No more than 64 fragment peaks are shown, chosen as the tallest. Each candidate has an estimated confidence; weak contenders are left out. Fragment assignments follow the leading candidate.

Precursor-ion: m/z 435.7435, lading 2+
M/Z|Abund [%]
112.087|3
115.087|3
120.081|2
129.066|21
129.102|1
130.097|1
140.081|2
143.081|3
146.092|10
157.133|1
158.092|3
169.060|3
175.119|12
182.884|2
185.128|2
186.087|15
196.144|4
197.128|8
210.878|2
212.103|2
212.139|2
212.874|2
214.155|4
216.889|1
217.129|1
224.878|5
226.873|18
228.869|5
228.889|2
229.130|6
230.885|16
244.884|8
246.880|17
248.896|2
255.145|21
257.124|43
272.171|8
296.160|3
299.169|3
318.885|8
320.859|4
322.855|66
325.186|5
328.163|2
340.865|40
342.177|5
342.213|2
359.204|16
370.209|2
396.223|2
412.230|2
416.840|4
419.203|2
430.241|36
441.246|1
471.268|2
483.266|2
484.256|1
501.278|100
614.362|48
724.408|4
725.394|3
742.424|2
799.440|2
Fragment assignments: 175.12 [y1]; 272.17 [y2]; 359.20 [y3]; 430.24 [y4]; 501.28 [y5]; 614.36 [y6]; 742.42 [y7]; 799.44 [y8]; 129.07 [b2]; 257.12 [b3]; 370.21 [b4]; 441.25 [b5]; 158.09 [y1-NH3]; 255.15 [y2-NH3]; 342.18 [y3-NH3]; 412.23 [y4-H2O]; 483.27 [y5-H2O]; 484.26 [y5-NH3]; 299.17 [y6-NH3^2+]; 724.41 [y7-H2O]; 725.39 [y7-NH3]; 229.13 [a3]; 342.21 [a4]; 115.09 [internal AA-CO]; 143.08 [internal AA]; 157.13 [internal IA-CO]; 185.13 [internal IA]; 186.09 [internal GQ]; 112.09 [immonium R-NH3]
Likeliest peptide: AGQIAASPR (0.99)
Elemental formula: C36H63N13O12
Monoisotopic mass: 869.4719 Da
Mass error: +0.6 ppm
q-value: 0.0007
Organism: Synechococcus elongatus
Measured neutral mass: 869.472 Da

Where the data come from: Sample organism: Synechococcus elongatus PCC 7942 = FACHB-805. Conditions of this sample: strain: PCC 7942; material: cells; genotype: sucrose export strain (CscB-SPS); extract: streptavidin-enriched biotinylated proteins; comparison: ManS-APEX2 bait versus parent strain without fusion. Enzyme used for proteolysis: trypsin. Source instrument: Q Exactive. Charge deconvolution was applied to those fragments whose charge was readable.